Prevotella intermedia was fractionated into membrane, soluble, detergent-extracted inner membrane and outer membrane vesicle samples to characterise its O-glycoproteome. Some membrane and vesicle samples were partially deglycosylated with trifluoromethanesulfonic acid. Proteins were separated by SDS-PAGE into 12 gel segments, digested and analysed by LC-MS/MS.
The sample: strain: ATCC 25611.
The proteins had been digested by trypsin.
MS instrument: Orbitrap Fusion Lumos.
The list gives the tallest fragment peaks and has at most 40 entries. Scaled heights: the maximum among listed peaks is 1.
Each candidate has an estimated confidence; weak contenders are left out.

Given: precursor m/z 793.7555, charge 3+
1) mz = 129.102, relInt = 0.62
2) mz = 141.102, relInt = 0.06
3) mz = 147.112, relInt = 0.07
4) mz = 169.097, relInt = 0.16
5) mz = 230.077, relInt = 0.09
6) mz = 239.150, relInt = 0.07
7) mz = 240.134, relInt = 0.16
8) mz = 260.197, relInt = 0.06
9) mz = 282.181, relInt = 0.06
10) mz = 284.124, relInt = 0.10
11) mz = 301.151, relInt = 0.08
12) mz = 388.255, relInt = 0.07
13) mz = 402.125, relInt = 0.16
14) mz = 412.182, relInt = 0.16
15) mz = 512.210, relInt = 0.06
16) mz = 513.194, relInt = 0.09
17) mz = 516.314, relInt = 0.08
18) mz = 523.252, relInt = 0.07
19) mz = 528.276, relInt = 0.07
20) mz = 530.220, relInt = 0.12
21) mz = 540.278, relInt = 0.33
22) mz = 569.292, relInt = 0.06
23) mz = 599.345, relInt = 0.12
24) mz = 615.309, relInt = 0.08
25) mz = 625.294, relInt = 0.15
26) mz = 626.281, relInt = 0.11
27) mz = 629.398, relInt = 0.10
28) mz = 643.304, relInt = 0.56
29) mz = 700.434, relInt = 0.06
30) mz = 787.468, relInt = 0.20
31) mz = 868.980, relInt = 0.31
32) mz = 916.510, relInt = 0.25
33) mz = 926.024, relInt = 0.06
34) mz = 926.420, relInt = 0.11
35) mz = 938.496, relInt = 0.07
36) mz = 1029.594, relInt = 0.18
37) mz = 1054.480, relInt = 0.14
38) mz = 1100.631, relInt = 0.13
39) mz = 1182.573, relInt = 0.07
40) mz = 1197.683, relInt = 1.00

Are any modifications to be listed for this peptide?
The answer is no.

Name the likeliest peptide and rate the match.
DNGDKIPADQKPAIESALQQLK, probability 99%

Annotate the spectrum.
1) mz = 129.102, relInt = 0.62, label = y(1)-H2O
2) mz = 141.102, relInt = 0.06, label = internal-PA-CO
3) mz = 147.112, relInt = 0.07, label = y(1)
4) mz = 169.097, relInt = 0.16, label = internal-PA
5) mz = 230.077, relInt = 0.09, label = b(2)
6) mz = 239.150, relInt = 0.07, label = n/a
7) mz = 240.134, relInt = 0.16, label = n/a
8) mz = 260.197, relInt = 0.06, label = y(2)
9) mz = 282.181, relInt = 0.06, label = internal-IPA
10) mz = 284.124, relInt = 0.10, label = internal-PAD
11) mz = 301.151, relInt = 0.08, label = internal-GDK
12) mz = 388.255, relInt = 0.07, label = y(3)
13) mz = 402.125, relInt = 0.16, label = b(4)
14) mz = 412.182, relInt = 0.16, label = internal-PADQ
15) mz = 512.210, relInt = 0.06, label = b(5)-H2O
16) mz = 513.194, relInt = 0.09, label = b(5)-NH3
17) mz = 516.314, relInt = 0.08, label = y(4)
18) mz = 523.252, relInt = 0.07, label = n/a
19) mz = 528.276, relInt = 0.07, label = n/a
20) mz = 530.220, relInt = 0.12, label = b(5)
21) mz = 540.278, relInt = 0.33, label = internal-PADQK
22) mz = 569.292, relInt = 0.06, label = internal-PAIESA
23) mz = 599.345, relInt = 0.12, label = y(11)^2
24) mz = 615.309, relInt = 0.08, label = a(6)
25) mz = 625.294, relInt = 0.15, label = b(6)-H2O
26) mz = 626.281, relInt = 0.11, label = b(6)-NH3
27) mz = 629.398, relInt = 0.10, label = y(5)
28) mz = 643.304, relInt = 0.56, label = b(6)
29) mz = 700.434, relInt = 0.06, label = y(6)
30) mz = 787.468, relInt = 0.20, label = y(7)
31) mz = 868.980, relInt = 0.31, label = y(16)^2
32) mz = 916.510, relInt = 0.25, label = y(8)
33) mz = 926.024, relInt = 0.06, label = n/a
34) mz = 926.420, relInt = 0.11, label = b(9)
35) mz = 938.496, relInt = 0.07, label = n/a
36) mz = 1029.594, relInt = 0.18, label = y(9)
37) mz = 1054.480, relInt = 0.14, label = b(10)
38) mz = 1100.631, relInt = 0.13, label = y(10)
39) mz = 1182.573, relInt = 0.07, label = b(11)
40) mz = 1197.683, relInt = 1.00, label = y(11)